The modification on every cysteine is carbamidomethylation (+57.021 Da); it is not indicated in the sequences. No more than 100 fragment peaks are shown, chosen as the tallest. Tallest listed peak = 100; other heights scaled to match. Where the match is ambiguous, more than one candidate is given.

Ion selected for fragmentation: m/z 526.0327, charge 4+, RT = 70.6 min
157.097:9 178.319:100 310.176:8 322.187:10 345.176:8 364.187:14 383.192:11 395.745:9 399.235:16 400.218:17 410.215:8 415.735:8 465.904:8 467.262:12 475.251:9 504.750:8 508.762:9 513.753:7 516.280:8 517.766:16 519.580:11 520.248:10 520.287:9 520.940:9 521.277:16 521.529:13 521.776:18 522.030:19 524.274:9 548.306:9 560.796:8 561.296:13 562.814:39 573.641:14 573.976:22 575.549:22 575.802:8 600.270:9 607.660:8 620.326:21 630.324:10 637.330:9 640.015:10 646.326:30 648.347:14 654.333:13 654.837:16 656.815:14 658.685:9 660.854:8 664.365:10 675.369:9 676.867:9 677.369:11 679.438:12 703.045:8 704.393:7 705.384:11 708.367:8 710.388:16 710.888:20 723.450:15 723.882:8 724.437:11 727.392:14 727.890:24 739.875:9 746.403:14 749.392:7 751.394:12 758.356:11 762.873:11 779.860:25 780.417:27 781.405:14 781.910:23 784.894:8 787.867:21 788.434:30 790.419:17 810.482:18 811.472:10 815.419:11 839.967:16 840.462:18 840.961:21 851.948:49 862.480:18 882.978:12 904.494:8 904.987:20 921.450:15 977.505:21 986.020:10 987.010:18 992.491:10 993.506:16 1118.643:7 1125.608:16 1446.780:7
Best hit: [Gln->pyro-Glu]-QGLTKPVSWQDLTKPEYK
ID confidence: high
Molecular formula: C97H149N23O29
Monoisotopic mass: 2100.0892 Da
Bonds covered: 12 of 17
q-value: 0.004
Peak assignments:
| m/z | ion |
|---|---|
| 310.176 | y2 |
| 664.365 | y5 |
| 561.296 | y9^2 |
| 654.333 | y10^2 |
| 573.641 | y14^3 |
| 520.248 | z4 |
| 648.347 | z5 |
| 749.392 | z6 |
| 862.480 | z7 |
| 977.505 | z8 |
| 646.326 | z10^2 |
| 851.948 | z14^2 |
| 658.685 | z17^3 |
| 383.192 | b4 |
| 400.218 | c4 |
| 724.437 | c7 |
| 811.472 | c8 |
| 1125.608 | c10 |
| 677.369 | c12^2 |
| 727.890 | c13^2 |
| 840.462 | c15^2 |
| 904.987 | c16^2 |
| 987.010 | y17-17^2 |
| 521.529 | prec-18^4 |
| 521.776 | prec-17^4 |
| 522.030 | prec-17^4 M+1 |
| 573.976 | y14^3 M+1 |
| 654.837 | y10^2 M+1 |
| 840.961 | c15^2 M+1 |

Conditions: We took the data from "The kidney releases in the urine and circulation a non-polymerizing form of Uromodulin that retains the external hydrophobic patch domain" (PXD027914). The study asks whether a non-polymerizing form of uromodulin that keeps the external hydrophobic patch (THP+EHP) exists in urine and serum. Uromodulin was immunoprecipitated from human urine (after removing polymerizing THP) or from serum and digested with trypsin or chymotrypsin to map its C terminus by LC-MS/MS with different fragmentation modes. Recorded for this sample: organism: Homo sapiens; method: Orbitrap Fusion Lumos, trypsin digest, EThcD. Protein cleavage by trypsin. The peptide ions were fragmented by EThcD.